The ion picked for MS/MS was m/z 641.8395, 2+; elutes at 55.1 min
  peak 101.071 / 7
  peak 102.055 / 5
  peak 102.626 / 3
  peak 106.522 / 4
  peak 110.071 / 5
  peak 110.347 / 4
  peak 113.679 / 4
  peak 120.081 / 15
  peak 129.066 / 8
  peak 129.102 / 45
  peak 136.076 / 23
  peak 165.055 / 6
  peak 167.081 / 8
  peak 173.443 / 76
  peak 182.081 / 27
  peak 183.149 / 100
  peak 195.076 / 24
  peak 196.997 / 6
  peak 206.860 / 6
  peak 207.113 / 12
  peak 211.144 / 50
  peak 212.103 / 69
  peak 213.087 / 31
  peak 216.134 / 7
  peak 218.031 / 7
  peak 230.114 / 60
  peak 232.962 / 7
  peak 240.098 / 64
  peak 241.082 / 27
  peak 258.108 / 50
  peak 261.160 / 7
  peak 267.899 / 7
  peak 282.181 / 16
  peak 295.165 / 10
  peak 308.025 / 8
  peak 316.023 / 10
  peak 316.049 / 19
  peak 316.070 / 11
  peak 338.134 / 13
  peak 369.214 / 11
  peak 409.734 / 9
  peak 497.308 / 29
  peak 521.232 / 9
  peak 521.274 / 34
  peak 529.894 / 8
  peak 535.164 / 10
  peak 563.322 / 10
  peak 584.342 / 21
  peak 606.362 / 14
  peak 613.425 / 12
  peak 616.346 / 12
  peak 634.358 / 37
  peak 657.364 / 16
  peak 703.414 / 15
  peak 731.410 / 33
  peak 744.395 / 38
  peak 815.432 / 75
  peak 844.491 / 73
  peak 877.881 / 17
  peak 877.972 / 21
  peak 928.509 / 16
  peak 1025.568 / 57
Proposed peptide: QEPIASKSFLY
Assignment confidence: 99%
Modifications: none
Elemental formula: C60H91N13O18
Mass error: +3.1 ppm
Bonds covered: 7 of 10
From protein: Denticleless protein homolog (DTL, Q9NZJ0)
Protein's organism: Homo sapiens
Precursor neutral mass: 1281.664 Da
Order taken from the database: Q1-E2, K7-F9
Explained peaks: a1+ at 101.071, imm E at 102.055, imm F at 120.081, imm Y at 136.076, y1+ at 182.081, a2+ at 230.114, b2-H2O+ at 240.098, b2-NH3+ at 241.082, b2+ at 258.108, int PIA at 282.181, y2+ at 295.165, b3-NH3+ at 338.134, int PIAS at 369.214, int PIASK at 497.308, b5-H2O+ at 521.274, int PIASKS at 584.342, y5+ at 657.364, y6+ at 744.395, y7+ at 815.432, y8+ at 928.509, y9+ at 1025.568

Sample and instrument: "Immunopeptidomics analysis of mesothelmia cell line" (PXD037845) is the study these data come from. Taxon: Homo sapiens. There was no protease digestion in this experiment. Measurements were performed with Orbitrap Fusion as the instrument.